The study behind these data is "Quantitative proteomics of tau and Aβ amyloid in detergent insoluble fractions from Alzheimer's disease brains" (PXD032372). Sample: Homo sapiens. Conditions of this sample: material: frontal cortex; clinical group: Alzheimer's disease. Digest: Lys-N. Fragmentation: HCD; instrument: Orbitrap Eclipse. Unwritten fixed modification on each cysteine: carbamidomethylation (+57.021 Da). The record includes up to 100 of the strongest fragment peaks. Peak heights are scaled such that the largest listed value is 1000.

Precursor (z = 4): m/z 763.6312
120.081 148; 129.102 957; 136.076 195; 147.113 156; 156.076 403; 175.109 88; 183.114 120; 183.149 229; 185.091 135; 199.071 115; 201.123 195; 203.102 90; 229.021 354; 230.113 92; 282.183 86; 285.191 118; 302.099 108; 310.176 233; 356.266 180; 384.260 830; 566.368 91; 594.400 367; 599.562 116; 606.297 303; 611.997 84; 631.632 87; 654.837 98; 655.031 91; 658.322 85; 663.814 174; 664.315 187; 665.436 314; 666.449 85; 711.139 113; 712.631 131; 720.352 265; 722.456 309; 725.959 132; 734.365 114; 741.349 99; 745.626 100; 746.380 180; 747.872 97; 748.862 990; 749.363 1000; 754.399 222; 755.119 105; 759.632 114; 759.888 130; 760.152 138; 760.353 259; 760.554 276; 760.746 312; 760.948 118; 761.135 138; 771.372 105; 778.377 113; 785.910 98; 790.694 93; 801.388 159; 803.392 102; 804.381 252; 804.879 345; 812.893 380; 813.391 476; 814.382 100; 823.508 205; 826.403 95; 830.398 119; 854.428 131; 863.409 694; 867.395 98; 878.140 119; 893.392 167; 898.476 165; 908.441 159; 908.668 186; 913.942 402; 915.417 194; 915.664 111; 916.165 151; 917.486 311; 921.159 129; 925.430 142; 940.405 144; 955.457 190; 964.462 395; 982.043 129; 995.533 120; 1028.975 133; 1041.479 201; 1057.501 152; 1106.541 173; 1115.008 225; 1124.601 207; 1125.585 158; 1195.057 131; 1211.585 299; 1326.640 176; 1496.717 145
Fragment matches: 749.363 (y13^2 13C); 748.862 (y13^2); 129.102 (y1-H2O); 384.260 (b4); 863.409 (y15^2); 813.391 (y14^2 13C); 913.942 (y16^2); 964.462 (y17^2); 812.893 (y14^2); 594.400 (b6); 804.879 (y14-NH3^2 13C); 665.436 (b7); 722.456 (b8); 606.297 (y10^2); 1211.585 (y10); 720.352 (y12^2); 804.381 (y14-NH3^2); 310.176 (y2); 1115.008 (y20^2); 1124.601 (b12); 823.508 (b9); 1041.479 (y8); 136.076 (Y immonium); 955.457 (y17-H2O^2); 664.315 (y11^2 13C); 356.266 (a4); 663.814 (y11^2); 147.113 (y1); 1057.501 (y19^2); 1496.717 (y13); 1028.975 (y18^2); 285.191 (b3); 302.099 (int DGE); 654.837 (b14-H2O^2); 230.113 (int AGT); 282.183 (int PLA)
ID: KGVVPLAGTDGETTTQGLDGLSERCAQYK
ID confidence: 99%
Mods: only the fixed ones | Monoisotopic mass: 3050.4979 Da | Precursor error: -0.7 ppm | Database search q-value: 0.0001 | Protein match: Fructose-bisphosphate aldolase C (ALDOC, P09972) | Position in protein: 111-139 | Organism: Homo sapiens | Residues the ladder does not order: K1-V3, P5-L6, G20-L21, S22-Q27